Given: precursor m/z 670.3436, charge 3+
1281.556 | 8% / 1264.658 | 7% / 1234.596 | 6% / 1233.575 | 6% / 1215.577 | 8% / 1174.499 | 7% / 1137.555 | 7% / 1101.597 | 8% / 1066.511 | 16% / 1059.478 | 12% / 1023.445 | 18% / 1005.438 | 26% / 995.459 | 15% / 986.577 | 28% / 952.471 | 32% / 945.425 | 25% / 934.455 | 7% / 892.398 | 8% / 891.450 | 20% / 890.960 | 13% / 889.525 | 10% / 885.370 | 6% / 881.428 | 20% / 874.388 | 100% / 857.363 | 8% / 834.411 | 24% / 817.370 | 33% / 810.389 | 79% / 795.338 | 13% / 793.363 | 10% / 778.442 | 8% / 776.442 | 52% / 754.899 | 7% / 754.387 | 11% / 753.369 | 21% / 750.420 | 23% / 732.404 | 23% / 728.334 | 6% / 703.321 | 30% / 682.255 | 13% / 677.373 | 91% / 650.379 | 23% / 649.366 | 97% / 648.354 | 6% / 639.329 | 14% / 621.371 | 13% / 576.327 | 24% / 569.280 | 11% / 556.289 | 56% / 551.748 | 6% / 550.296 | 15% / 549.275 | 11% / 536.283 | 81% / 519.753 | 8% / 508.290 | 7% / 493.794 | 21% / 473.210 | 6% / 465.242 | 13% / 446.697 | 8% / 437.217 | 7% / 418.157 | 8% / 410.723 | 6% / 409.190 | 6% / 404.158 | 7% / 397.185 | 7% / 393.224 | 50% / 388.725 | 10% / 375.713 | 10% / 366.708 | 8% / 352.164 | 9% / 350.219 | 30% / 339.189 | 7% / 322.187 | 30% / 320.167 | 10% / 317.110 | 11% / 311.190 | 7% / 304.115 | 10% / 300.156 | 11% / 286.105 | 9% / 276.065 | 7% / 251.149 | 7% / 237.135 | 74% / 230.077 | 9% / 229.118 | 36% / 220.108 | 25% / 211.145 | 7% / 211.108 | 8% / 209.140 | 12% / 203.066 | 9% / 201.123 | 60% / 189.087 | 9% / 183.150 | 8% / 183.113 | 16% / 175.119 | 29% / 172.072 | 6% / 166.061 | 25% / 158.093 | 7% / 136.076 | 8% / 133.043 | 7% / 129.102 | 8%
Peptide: EVIC(+57.02)DKYDPLVTSWRK (0.99)
Error: +0.1 ppm
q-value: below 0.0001
Source protein: Sushi domain-containing protein (A0A8C4NNZ1)
Residues: 333-348
Peak labels:
y1-H2O	129.10
imm C(cam)	133.04
imm Y	136.08
a2	201.12
b2-H2O	211.11
b2	229.12
y5++	339.19
y6++	388.73
int. C(+57.02)DK	404.16
y8++	493.79
b9-H2O++	551.75
y4	576.33
y5	677.37
b6-NH3	728.33
y12++	754.39
y6	776.44
y13++	834.41
y7	889.53
y14++	890.96
y8	986.58
b8-H2O	1005.44
b8	1023.45
y9	1101.60
b10-H2O	1215.58
b10	1233.58
y10	1264.66
Another precursor seems to contribute: VHLDAITSDNAGNM(+15.99)YAFR/3 at m/z 670.98, with y1 175.12, b2 237.14, y2 322.19, b3 350.22, y3 393.22, b4 465.24, b5 536.28, y4 556.29, b6 649.37, y5 703.32, y6 817.37, y7 874.39, y8 945.43, b9 952.47, b10 1066.51, b11 1137.56, y10 1174.50

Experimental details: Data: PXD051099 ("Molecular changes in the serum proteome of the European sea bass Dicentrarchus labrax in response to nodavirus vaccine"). This sample is of Dicentrarchus labrax origin. Sample conditions: material: blood serum. Cleavage enzyme: trypsin. Measured on Orbitrap Exploris 480.